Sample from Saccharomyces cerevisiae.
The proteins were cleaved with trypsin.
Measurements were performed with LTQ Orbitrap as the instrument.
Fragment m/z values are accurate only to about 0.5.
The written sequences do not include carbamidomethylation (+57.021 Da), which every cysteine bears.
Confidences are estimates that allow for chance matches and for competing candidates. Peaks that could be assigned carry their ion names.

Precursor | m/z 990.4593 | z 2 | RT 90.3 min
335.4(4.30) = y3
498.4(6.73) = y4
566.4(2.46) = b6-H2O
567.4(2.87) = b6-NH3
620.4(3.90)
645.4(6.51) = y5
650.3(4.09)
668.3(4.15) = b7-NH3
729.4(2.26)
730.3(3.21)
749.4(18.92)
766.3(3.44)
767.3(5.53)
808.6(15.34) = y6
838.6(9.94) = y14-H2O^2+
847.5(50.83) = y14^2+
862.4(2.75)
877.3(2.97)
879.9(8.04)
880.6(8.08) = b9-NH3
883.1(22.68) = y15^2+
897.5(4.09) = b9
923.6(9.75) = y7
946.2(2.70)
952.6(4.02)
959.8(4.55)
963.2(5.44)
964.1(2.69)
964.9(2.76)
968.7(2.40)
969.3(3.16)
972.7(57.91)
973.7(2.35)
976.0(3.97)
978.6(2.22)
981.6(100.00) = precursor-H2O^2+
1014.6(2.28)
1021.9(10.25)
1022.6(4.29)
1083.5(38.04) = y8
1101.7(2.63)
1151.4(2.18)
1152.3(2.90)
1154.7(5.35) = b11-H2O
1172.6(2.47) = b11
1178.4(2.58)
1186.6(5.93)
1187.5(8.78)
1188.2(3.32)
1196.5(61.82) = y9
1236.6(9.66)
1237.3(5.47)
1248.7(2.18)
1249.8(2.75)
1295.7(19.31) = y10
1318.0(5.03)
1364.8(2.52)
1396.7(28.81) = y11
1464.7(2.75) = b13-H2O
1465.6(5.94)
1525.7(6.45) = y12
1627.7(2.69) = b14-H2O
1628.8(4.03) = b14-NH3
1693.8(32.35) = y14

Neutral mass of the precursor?
1978.904 Da, i.e. (m/z − 1.00728) × 2.

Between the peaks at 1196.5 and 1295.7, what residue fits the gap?
Spacing 99.2 -> valine (V), residue mass 99.1.

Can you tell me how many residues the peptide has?
It contains 17 residues.

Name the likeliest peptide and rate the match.
QSAPAETVICDYFYTSK
Confidence: confident

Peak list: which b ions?
b9 and b11.

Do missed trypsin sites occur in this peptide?
No.